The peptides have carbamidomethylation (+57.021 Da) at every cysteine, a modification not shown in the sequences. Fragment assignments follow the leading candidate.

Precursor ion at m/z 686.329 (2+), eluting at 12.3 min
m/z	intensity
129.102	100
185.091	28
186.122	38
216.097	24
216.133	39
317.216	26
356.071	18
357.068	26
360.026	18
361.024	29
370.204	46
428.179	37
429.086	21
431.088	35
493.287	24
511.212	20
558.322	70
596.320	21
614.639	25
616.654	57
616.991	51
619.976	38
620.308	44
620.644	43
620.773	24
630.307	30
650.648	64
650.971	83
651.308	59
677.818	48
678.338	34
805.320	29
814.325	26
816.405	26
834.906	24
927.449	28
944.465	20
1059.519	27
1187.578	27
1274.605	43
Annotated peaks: y3 +KGL = 317.216 | y6 +PSG = 558.322 | y9 +GNS = 816.405 | y10 +Q = 944.465 | y11 +D = 1059.519 | y12 +Q = 1187.578 | y13 +S = 1274.605 | b2 +PS = 185.091 | b4 +QD = 428.179 | b8 = 814.325 | b13^2+ = 620.773 | y10-17 = 927.449 | p-17^2+ = 677.818 | internal PSGK = 370.204
Proposed sequence: PSQDQGNSPSGKGL
Assignment confidence: 50%
Not ruled out: PSQDQGNSPSGKGI (prob. 50%)
Mass alone cannot separate the I and L versions.
Measured neutral mass: 1370.643 Da

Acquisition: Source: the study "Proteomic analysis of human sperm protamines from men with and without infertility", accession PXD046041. The origin of the sample is Homo sapiens. Recorded for this sample: material: sperm; extract: acid-extracted protamines, gel bands of protamine 1 and 2. The protease here was chymotrypsin. What were the spectra measured on? Orbitrap Fusion Lumos.